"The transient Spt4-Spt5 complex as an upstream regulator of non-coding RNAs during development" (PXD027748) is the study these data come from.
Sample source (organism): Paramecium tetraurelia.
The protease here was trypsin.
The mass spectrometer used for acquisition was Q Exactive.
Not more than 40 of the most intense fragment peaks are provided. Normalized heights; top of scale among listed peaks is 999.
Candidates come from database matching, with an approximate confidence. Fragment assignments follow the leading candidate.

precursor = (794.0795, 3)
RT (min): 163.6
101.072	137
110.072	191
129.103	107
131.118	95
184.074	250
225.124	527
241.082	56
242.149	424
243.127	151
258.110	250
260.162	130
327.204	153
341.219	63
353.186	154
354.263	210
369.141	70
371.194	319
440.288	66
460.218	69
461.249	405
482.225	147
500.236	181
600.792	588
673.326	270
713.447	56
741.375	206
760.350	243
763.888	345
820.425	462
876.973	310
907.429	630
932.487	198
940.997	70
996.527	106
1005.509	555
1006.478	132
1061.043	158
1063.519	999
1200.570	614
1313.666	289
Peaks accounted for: 461.249 [y(4)], 673.326 [y(6) +PD], 760.350 [y(7) +S], 907.429 [y(8) +F], 1006.478 [y(9) +V], 1063.519 [y(10) +G], 1200.570 [y(11) +H], 600.792 [y(11)^2], 1313.666 [y(12) +I], 763.888 [y(14)^2 +NV], 820.425 [y(15)^2 +L], 876.973 [y(16)^2 +L], 940.997 [y(17)^2 +Q], 1005.509 [y(18)^2 +E], 371.194 [b(3) +[Acetyl]-SLQ], 500.236 [b(4) +E], 741.375 [b(6) +QL], 932.487 [y(17)-NH3^2], 996.527 [y(18)-H2O^2], 1061.043 [y(19)-NH3^2], 225.124 [b(2)-H2O], 353.186 [b(3)-H2O], 482.225 [b(4)-H2O], 242.149 [int. LQ], 258.110 [int. QE], 327.204 [int. LNV], 341.219 [int. LLN], 440.288 [int. LLNV], 101.072 [imm Q], 110.072 [imm H]
Proposed peptide: [Acetyl]-SLQEQLLNVIHGVFSPDNATR (0.99)
Chemical formula: C104H166N30O34 | Mass error: -0.7 ppm | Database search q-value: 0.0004 | Precursor neutral mass: 2379.217 Da